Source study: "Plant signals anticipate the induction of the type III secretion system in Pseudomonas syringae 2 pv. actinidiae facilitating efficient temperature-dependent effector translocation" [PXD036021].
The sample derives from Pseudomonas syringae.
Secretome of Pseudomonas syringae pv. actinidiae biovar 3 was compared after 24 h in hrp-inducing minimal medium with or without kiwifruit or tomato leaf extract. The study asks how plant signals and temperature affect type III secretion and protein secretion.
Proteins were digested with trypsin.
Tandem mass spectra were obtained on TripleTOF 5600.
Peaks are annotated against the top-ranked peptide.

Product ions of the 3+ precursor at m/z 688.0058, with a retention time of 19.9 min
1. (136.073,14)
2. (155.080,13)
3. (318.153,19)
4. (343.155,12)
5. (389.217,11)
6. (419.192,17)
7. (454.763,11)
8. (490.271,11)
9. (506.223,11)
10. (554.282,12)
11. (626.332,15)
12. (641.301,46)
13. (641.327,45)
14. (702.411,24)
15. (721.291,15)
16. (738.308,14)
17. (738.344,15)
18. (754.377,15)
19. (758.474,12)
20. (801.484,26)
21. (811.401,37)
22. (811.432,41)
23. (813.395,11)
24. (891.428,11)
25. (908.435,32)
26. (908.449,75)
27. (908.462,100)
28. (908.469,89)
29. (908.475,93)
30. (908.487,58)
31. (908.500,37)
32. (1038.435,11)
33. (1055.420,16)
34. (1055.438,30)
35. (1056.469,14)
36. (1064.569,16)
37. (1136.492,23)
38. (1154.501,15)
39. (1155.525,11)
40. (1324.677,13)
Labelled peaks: y4 (554.282); y5 (641.301); y6 (754.377); y7 (811.401); y8 (908.469); y10 (1064.569); y12 (1324.677); b4 (506.223); b6 (738.308); b9 (1055.438); b10 (1154.501); y8-NH3 (891.428); b6-NH3 (721.291); b9-NH3 (1038.435); b10-H2O (1136.492); internal TPYG (419.192); immonium Y (136.073)
Peptide call: YDLNMTPYGVPGLSFMTR
Reliability: almost certain
Lower-ranked matches: none close
Modified residues: none
Calculated monoisotopic mass: 2060.9700 Da
Mass error: +12.4 ppm
Intensity explained: 36%
Bond coverage: 9 of 17
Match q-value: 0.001
Neutral mass: 2060.996 Da
Order not shown by the fragments: Y1-N4, M5-T6, P7-Y8, F15-R18